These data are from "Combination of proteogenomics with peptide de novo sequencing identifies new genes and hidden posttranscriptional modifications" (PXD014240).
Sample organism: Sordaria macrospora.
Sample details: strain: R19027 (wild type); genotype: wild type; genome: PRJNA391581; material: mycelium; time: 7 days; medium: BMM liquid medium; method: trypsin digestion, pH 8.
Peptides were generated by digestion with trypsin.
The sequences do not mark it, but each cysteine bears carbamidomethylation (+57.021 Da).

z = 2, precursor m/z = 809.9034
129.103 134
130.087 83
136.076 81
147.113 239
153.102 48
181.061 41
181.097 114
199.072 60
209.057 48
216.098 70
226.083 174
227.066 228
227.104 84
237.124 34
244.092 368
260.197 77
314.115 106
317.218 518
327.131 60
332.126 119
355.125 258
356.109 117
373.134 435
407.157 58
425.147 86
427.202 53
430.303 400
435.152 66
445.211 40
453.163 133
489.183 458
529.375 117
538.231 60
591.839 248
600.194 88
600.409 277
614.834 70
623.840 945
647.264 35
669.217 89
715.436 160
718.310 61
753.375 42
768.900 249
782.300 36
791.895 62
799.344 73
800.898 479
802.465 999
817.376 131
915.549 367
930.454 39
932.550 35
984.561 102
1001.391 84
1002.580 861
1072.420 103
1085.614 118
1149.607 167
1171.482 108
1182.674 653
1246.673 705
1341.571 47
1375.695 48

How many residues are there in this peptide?
Length: 15 residues.

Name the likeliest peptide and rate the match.
1) QDEPM[Oxidation]SLSDAVIGLK [0.99]

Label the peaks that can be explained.
mz,ion
129.103,y1-H2O+
130.087,y1-NH3+
147.113,y1+
216.098,a2+
226.083,b2-H2O+
227.066,b2-NH3+
227.104,int EP
244.092,b2+
260.197,y2+
314.115,int PM[Oxidation]S-H2O
317.218,y3+
332.126,int PM[Oxidation]S
355.125,b3-H2O+
356.109,b3-NH3+
373.134,b3+
430.303,y4+
445.211,int PM[Oxidation]SL
453.163,b4-NH3+
529.375,y5+
591.839,y12-CH4SO++
600.194,b5-NH3+
600.409,y6+
614.834,y12-H2O++
623.840,y12++
715.436,y7+
800.898,parent-H2O++
802.465,y8+
915.549,y9+
984.561,y10-H2O+
1001.391,b9-H2O+
1002.580,y10+
1072.420,b10-H2O+
1085.614,y11-CH4SO+
1149.607,y11+
1171.482,b11-H2O+
1182.674,y12-CH4SO+
1246.673,y12+
1375.695,y13+

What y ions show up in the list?
y1, y2, y3, y4, y5, y6, y7, y8, y9, y10, y11, y12 and y13.

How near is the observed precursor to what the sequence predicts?
The theoretical value, m/z 809.9033, yields a relative error of +0.2 ppm.

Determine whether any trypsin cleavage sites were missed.
No missed cleavages.